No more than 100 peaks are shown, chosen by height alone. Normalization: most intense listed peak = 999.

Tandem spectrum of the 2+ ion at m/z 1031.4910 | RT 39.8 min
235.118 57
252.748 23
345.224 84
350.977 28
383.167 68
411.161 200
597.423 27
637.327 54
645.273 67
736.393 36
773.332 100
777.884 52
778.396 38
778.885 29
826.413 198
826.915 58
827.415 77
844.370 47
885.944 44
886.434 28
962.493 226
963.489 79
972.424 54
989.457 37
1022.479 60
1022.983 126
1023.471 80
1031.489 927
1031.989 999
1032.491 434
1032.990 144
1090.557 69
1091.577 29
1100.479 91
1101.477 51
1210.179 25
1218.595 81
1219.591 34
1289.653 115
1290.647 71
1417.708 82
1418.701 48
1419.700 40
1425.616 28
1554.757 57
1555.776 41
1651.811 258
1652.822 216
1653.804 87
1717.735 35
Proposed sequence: GSEHPHQAQQPEVYELRG
Match confidence: 99%
Next best: n/a
Molecular formula: C88H132N28O30
Theoretical neutral mass: 2060.9664 Da
Mass error: +0.5 ppm
Bond coverage: 10 of 17
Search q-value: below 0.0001
From protein: Large ribosomal subunit protein uL13 (rplM, A0ABM5M3W6)
Protein positions: 128-145
Protein's organism: Bacillus atrophaeus
Measured neutral mass: 2060.967 Da
Peaks accounted for:
235.118	int. HP
345.224	y3
383.167	a4
411.161	b4
637.327	y5
645.273	b6
736.393	y6
773.332	b7
777.884	y13++
826.413	y14++
826.915	y14++ iso1
827.415	y14++ iso2
844.370	b8
885.944	y15-H2O++
886.434	y15-NH3++
962.493	y8
963.489	y8 iso1
972.424	b9
1022.479	parent-H2O++
1022.983	parent-NH3++
1031.489	parent++
1031.989	parent++ iso1
1032.491	parent++ iso2
1032.990	parent++ iso3
1090.557	y9
1100.479	b10
1101.477	b10 iso1
1218.595	y10
1219.591	y10 iso1
1289.653	y11
1290.647	y11 iso1
1417.708	y12
1418.701	y12 iso1
1419.700	y12 iso2
1554.757	y13
1651.811	y14
1652.822	y14 iso1
1717.735	b15

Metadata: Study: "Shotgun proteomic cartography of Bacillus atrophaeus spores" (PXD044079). Biological source: Bacillus atrophaeus ATCC 9372. Sample conditions: strain: ATCC 9372; material: spores; extract: SDS-PAGE single band, trypsin digest. Digestion: trypsin. Spectra were acquired on Q Exactive HF.